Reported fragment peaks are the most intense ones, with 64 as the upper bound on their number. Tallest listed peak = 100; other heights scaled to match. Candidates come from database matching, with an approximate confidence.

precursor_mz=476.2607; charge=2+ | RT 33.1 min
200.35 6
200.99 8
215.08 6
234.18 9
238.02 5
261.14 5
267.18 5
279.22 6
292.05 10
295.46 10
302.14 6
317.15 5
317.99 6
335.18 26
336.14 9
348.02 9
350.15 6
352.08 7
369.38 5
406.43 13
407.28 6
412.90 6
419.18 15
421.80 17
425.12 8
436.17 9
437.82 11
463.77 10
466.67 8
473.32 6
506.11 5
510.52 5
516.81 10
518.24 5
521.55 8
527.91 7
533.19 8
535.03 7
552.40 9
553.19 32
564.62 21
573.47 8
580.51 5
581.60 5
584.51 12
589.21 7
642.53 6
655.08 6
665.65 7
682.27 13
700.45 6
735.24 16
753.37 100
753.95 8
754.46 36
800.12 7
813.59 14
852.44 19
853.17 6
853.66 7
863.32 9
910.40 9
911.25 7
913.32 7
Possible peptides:
1. VVAEFATSK - 99%
Theoretical neutral mass: 950.5073 Da
Mass error: -0.5 ppm
Intensity explained: 31%
Bond coverage: 6 of 8
Termini: one end was not made by the enzyme
Fragment ions:
- 234.18: y2
- 317.15: y3-H2O
- 335.18: y3
- 518.24: a5
- 553.19: y5
- 682.27: y6
- 700.45: b7-H2O
- 753.37: y7
- 852.44: y8

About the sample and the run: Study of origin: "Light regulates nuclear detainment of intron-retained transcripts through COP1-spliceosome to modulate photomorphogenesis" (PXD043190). The sample was sourced from Arabidopsis thaliana. Sample conditions: genotype: DCS5 overexpression (YFP tag); treatment: immunoprecipitation bait DCS5 (YFP tag). For digestion, trypsin was used. Peptides were fragmented with HCD and the spectra were recorded on Orbitrap Fusion. Fragment masses are of low resolution, good to about 0.5 m/z.